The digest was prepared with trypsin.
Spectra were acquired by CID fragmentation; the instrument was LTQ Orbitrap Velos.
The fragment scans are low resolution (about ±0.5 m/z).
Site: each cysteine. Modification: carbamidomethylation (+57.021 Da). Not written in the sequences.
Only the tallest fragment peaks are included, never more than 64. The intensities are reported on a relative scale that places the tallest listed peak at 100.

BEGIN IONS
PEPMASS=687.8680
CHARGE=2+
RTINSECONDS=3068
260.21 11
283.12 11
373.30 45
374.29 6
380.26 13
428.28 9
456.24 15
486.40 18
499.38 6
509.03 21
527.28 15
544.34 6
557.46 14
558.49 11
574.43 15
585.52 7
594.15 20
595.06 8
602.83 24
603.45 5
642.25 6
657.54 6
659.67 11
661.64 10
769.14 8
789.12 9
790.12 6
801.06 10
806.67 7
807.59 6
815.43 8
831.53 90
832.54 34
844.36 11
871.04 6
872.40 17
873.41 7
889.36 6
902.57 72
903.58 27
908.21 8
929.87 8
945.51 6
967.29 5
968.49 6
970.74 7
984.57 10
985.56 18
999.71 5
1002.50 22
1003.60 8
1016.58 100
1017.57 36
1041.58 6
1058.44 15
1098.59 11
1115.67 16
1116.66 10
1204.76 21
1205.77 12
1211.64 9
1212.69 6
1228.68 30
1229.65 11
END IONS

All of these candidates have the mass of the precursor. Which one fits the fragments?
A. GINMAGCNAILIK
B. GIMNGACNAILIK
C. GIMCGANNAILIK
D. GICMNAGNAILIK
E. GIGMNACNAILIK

The peptide is GIGMNACNAILIK (E). b and y ions that find a matching peak: 13 for A, 14 for B, 12 for C, 11 for D and 17 for E.

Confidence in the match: confident, 99%
Fragment ions:
y2+ 260.21
y3+ 373.30
y4+ 486.40
y5+ 557.46
y7+ 831.53
y8+ 902.57
y9+ 1016.58
y9++ 509.03
y10++ 574.43
y11+ 1204.76
y11++ 602.83
y12++ 659.67
b6+ 544.34
b9+ 889.36
b10+ 1002.50
b11+ 1115.67
b12+ 1228.68
y9-NH3+ 999.71
b5-NH3+ 456.24
b6-NH3+ 527.28
b9-NH3+ 872.40
b10-H2O+ 984.57
b10-NH3+ 985.56
b11-NH3+ 1098.59
b12-NH3+ 1211.64
y3+ isotope 374.29
y7+ isotope 832.54
b9-NH3+ isotope 873.41
y8+ isotope 903.58
b10+ isotope 1003.60
y9+ isotope 1017.57
b11+ isotope 1116.66
y11+ isotope 1205.77
b12-NH3+ isotope 1212.69
b12+ isotope 1229.65